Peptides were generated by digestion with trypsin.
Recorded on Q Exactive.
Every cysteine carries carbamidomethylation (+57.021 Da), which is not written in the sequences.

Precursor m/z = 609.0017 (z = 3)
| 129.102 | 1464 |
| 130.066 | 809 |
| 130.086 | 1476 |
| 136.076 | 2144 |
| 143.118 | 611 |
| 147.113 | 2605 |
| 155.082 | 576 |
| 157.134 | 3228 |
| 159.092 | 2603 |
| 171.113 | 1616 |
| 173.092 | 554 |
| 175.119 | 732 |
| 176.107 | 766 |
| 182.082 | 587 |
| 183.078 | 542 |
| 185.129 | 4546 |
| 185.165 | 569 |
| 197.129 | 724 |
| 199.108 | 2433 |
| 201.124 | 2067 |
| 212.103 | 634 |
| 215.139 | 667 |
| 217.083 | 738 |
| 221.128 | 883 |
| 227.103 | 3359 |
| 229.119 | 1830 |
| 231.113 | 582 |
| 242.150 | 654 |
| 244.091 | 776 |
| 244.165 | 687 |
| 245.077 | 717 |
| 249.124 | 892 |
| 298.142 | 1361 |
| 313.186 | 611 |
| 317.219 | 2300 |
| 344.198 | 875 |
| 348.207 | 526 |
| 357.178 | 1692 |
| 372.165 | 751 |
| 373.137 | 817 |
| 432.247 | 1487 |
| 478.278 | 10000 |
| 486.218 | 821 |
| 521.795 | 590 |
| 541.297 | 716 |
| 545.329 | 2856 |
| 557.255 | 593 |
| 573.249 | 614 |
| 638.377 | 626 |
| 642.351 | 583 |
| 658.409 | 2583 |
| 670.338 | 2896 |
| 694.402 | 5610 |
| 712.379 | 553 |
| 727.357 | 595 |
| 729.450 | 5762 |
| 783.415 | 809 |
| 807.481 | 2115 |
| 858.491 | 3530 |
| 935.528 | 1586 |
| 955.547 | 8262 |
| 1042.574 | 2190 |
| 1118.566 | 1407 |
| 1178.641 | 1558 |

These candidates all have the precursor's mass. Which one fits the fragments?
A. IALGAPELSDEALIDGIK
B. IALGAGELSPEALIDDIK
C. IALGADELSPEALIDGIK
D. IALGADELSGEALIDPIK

Option C. Matched b and y ions per candidate: 8 for A, 2 for B, 15 for C and 9 for D.

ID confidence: 0.99
Fragment assignments: y1 +K = 147.113, y3 +GI = 317.219, y4 +D = 432.247, y5 +I = 545.329, y6 +L = 658.409, y7 +A = 729.450, y8 +E = 858.491, y9 +P = 955.547, y9^2+ = 478.278, y10 +S = 1042.574, y10^2+ = 521.795, b2 +IA = 185.129, b6 = 541.297, b7 +E = 670.338, b8 +L = 783.415, y1-18 = 129.102, y1-17 = 130.086, a2 = 157.134, int LG-28 = 143.118, int LG = 171.113, int PE-28 = 199.108, int LS = 201.124, int DE-28 = 217.083, int PE = 227.103, int ID = 229.119, int ALG = 242.150, int GAD = 244.091, int DE = 245.077, int PEA = 298.142, int ALGA = 313.186, int LGAD = 357.178, int GADE = 373.137